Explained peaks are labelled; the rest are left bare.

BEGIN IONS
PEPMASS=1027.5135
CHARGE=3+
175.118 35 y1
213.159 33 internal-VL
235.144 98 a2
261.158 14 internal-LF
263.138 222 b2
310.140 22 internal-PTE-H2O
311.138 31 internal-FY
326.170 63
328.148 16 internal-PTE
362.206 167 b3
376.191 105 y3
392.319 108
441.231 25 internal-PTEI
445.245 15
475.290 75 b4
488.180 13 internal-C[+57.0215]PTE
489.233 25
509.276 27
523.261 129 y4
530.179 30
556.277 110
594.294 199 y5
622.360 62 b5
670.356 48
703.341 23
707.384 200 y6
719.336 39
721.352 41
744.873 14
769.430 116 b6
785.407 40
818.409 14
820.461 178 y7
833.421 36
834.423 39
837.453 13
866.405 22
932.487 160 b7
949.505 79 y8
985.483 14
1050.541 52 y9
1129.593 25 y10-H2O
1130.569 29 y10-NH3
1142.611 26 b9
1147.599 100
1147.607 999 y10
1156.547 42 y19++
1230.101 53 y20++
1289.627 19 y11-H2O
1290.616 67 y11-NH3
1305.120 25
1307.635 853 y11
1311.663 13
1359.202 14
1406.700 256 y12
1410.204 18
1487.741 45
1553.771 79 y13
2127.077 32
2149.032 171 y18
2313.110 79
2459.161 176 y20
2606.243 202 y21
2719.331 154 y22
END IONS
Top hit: YVVLFFYPLDFTFVC[+57.0215]PTEIIAFSNR with a sodium ion in place of a proton (+21.982 Da) (unlocalised)
Estimated probability: 0.90
Protein match: Peroxiredoxin-2 (PRDX2, P32119); Location: 37-61; Species: Homo sapiens

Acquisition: Sampled organism(s): Homo sapiens. The enzyme used for digestion was trypsin. Spectra from Q Exactive.